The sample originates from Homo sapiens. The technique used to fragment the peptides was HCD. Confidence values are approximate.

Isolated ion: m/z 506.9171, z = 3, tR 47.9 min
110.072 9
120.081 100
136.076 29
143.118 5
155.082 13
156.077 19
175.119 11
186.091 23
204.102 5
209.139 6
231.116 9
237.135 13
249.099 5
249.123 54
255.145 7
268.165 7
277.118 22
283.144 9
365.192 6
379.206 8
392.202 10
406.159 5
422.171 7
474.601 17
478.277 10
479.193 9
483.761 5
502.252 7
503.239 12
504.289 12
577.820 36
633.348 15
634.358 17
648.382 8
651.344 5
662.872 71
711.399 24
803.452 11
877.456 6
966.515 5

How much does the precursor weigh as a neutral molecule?
The neutral mass is 1517.729 Da, from (m/z − 1.00728) × 3.

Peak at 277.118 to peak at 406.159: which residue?
They sit 129.041 apart, and that matches glutamate (E) (residue mass 129.043).

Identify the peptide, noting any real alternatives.
FEEFYGLLQHVH (near certain, 99%)

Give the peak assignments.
{"imm. H": 110.072, "imm. F": 120.081, "imm. Y": 136.076, "y1": 156.077, "y2-H2O": 237.135, "a2": 249.123, "y2": 255.145, "b2": 277.118, "int QHV": 365.192, "int LQH": 379.206, "y3": 392.202, "b3": 406.159, "int LQHV": 478.277, "y8 2+": 483.761, "y4-H2O": 502.252, "y4-NH3": 503.239, "y5": 633.348, "y7": 803.452, "y8": 966.515}

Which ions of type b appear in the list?
b2 and b3.